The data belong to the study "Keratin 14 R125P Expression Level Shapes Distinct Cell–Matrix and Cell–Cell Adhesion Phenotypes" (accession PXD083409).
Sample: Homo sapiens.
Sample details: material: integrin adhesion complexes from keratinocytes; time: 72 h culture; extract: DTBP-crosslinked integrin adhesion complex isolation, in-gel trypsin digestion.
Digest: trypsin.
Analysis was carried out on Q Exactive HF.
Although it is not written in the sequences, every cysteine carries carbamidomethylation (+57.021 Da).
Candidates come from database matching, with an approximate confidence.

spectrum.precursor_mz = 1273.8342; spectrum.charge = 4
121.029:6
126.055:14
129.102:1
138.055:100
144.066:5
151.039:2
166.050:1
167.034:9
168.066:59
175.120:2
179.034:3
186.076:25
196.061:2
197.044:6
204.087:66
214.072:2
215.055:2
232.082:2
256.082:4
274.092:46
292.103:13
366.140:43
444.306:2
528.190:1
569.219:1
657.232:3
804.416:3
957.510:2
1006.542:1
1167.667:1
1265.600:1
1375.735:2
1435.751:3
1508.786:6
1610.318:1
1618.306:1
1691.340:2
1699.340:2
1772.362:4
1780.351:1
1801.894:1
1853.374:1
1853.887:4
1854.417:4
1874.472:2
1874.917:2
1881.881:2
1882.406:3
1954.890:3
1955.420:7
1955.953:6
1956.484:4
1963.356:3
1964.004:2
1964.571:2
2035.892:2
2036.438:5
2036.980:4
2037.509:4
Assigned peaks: no assignments
First choice: unidentified
Precursor neutral mass: 5091.308 Da